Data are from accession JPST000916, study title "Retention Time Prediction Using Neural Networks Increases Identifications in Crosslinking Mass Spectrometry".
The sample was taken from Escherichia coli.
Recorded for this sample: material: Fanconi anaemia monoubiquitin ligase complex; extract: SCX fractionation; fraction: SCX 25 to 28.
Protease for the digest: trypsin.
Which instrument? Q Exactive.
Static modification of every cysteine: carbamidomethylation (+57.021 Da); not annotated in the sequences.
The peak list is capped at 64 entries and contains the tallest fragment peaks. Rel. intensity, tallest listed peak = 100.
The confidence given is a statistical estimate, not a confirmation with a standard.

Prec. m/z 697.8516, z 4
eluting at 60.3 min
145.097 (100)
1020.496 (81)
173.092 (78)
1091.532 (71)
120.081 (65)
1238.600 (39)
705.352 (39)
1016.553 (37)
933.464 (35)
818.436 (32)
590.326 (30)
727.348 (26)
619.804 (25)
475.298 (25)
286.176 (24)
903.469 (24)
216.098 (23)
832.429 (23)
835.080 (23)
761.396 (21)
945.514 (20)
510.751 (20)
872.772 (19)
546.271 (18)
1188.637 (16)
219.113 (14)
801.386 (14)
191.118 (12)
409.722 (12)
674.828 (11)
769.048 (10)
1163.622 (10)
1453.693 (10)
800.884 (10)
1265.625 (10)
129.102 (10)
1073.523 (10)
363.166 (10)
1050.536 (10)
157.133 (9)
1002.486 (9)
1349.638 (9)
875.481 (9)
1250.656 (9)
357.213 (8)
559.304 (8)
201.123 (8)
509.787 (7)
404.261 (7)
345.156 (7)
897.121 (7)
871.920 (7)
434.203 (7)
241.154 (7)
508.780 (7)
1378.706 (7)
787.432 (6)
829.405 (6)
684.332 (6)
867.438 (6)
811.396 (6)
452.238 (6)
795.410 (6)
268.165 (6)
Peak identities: 120.081 Imm-F | 129.102 y1-H2O+ | 145.097 a2+ | 173.092 b2+ | 191.118 internal AF-CO | 216.098 internal SQ | 219.113 internal AF | 268.165 b3-H2O+ | 286.176 b3+ | 357.213 b4+ | 363.166 internal AQY | 404.261 y3+ | 409.722 y7++ | 434.203 internal AFSQ | 475.298 y4+ | 510.751 y9++ | 546.271 y10++ | 559.304 b10++ | 590.326 y5+ | 619.804 y11++ | 674.828 y12-H2O++ | 705.352 y6+ | 727.348 y13++ | 800.884 y14++ | 801.386 y14++ 13C | 811.396 y21+++ | 818.436 y7+ | 835.080 y22+++ | 871.920 y16++ | 872.772 y23+++ | 1002.486 y9-H2O+ | 1020.496 y9+ | 1073.523 y10-H2O+ | 1091.532 y10+ | 1188.637 b11+ | 1238.600 y11+ | 1349.638 y12-NH3+ | 1453.693 y13+
Best candidate: TALAQYRELAAFSQFASDLDDATRK
Confidence in the match: 0.99
Error: -2.0 ppm
Bond coverage: 15 of 24
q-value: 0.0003
Taxon: Escherichia coli
Precursor neutral mass: 2787.377 Da
Residues the ladder does not order: T1-A2, Q5-L9, S13-Q14, S17-D18, T23-K25